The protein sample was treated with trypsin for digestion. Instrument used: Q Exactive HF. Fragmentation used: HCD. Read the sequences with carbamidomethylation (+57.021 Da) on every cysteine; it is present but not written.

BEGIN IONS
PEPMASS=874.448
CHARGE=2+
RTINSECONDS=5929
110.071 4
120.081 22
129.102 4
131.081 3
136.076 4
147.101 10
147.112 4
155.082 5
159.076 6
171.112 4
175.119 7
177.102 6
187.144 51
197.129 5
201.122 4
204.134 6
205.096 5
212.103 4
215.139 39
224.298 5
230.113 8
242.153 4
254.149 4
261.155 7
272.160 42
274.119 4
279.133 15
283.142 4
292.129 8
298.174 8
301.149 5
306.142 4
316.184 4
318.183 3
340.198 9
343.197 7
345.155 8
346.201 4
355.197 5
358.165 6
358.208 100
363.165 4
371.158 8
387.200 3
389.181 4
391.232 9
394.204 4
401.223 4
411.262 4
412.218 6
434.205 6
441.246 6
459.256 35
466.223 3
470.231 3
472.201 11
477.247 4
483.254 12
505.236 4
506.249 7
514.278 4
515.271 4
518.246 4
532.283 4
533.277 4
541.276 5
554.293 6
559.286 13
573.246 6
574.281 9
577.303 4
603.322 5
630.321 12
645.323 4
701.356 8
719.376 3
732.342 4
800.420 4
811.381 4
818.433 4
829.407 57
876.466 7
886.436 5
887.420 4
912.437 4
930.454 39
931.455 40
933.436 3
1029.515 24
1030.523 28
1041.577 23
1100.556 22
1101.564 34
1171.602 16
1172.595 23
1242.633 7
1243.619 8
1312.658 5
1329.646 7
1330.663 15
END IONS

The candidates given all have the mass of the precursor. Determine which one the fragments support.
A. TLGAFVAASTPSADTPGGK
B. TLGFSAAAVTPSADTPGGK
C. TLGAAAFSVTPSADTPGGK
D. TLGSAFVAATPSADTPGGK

Pick B, TLGFSAAAVTPSADTPGGK. The b and y ions that match come to 14 for A, 21 for B, 17 for C and 15 for D.

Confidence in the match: 99%
Peak labels:
358.208 y_4+
829.407 y_9+
187.144 a_2+
272.160 b_3+
931.455 y_10+ isotope
215.139 b_2+
930.454 y_10+
459.256 y_5+
1030.523 y_11+ isotope
1029.515 y_11+
1172.595 y_13+ isotope
1100.556 y_12+
120.081 immonium F
1171.602 y_13+
559.286 b_6-H2O+
630.321 b_7-H2O+
472.201 internal PSADT
340.198 y_4-H2O+
574.281 y_6+
230.113 internal SAA
371.158 internal PSAD
701.356 b_8-H2O+
298.174 internal VTP
292.129 internal GFS
1242.633 y_14+
261.155 y_3+
506.249 y_11-H2O++
1329.646 y_15+
343.197 internal AAVT
204.134 y_2+
441.246 y_5-H2O+
159.076 internal SA
177.102 internal GF-CO
155.082 internal PG
1312.658 y_15-NH3+
197.129 b_2-H2O+
205.096 internal GF
301.149 internal SAAA
645.323 y_7+
306.142 internal FSA
171.112 internal LG
912.437 y_10-H2O+
401.223 b_4-H2O+
147.112 y_1+
577.303 b_6+
811.381 y_9-H2O+
515.271 y_11++
201.122 internal VT
363.165 internal GFSA
254.149 b_3-H2O+
732.342 y_8+
274.119 internal GFS-H2O
818.433 b_9+
212.103 internal PGG
800.420 b_9-H2O+
129.102 y_1-H2O+
719.376 b_8+
131.081 internal SA-CO
318.183 internal LGF